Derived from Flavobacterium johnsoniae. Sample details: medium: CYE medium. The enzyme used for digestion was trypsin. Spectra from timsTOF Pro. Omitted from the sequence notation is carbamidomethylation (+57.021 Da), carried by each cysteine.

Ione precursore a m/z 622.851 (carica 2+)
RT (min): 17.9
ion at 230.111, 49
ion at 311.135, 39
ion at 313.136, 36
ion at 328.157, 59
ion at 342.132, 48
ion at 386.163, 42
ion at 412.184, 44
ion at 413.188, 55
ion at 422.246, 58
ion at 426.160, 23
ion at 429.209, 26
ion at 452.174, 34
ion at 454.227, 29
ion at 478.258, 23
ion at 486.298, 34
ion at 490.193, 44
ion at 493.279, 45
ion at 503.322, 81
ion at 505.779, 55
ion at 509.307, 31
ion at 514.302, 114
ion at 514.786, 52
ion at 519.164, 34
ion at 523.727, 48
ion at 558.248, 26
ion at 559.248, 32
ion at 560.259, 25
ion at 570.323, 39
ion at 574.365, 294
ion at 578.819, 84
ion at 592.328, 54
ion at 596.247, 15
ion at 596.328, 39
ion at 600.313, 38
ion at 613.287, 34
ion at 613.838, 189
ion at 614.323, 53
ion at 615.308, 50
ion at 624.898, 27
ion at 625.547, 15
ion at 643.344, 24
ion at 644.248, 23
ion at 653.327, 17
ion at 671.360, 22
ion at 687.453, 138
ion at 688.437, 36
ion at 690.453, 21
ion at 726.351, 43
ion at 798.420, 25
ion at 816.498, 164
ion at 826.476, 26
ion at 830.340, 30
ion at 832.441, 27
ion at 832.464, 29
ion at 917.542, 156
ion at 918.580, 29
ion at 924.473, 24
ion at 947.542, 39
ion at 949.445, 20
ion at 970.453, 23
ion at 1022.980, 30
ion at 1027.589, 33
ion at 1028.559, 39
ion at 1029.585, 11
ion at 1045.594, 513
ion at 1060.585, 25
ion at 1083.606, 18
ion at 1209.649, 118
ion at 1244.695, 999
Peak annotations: y4 = 503.322 | y5 +A = 574.365 | y6 +I = 687.453 | y7 +E = 816.498 | y8 +T = 917.542 | y9 +Q = 1045.594 | b3 +AQQ = 328.157 | b4 +T = 429.209 | b5 +E = 558.248 | y4-NH3 = 486.298 | y9-H2O = 1027.589 | y9-NH3 = 1028.559 | y9-H2O^2 = 514.302 | y9-NH3^2 = 514.786 | y10-NH3^2 = 578.819 | b3-NH3 = 311.135 | b4-NH3 = 412.184 | b6-H2O = 653.327 | b9-H2O = 924.473 | parent-H2O^2 = 613.838 | parent = 1244.695 | internal-QT = 230.111
Ranking:
* AQQTEIASLKR - very high
Modifications: none | Formula: C52H93N17O18 | Calculated mass: 1243.6884 Da | Bonds covered: 6 of 10 | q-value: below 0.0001 | Protein: Transporter (BKM63_19235, A0A1J7CKC4) | Location: 393-403 | Neutral mass: 1243.687 Da | Residues the ladder does not order: A1-Q2, S8-R11